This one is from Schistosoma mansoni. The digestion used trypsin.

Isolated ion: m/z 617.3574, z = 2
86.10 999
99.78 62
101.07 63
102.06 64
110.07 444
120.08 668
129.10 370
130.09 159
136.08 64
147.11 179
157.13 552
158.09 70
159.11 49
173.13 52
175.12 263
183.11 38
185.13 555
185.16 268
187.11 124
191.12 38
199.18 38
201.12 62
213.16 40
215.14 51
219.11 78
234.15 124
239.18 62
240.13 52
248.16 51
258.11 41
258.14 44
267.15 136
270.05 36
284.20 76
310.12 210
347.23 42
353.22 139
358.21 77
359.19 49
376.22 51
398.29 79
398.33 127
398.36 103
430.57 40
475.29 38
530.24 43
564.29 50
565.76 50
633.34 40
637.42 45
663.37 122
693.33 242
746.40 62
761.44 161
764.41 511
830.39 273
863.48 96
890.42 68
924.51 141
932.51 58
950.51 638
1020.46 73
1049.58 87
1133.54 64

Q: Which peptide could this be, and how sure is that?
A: ALVSVTSTVQTK
Match confidence: very strong
Also possible: none

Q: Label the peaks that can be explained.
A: immonium L/I (86.10), immonium Q (101.07), y1-H2O (129.10), y1-NH3 (130.09), y1 (147.11), a2 (157.13), int VS-CO (159.11), int VT-CO (173.13), int VT-H2O (183.11), b2 (185.13), int LV-CO (185.16), int VS (187.11), int VT (201.12), int LV (213.16), y2 (248.16), b3 (284.20), b4-H2O (353.22), y3-H2O (358.21), y3-NH3 (359.19), y3 (376.22), y4 (475.29), y6 (663.37), y7-H2O (746.40), y7 (764.41), y8 (863.48), y9-H2O (932.51), y9 (950.51), y10 (1049.58)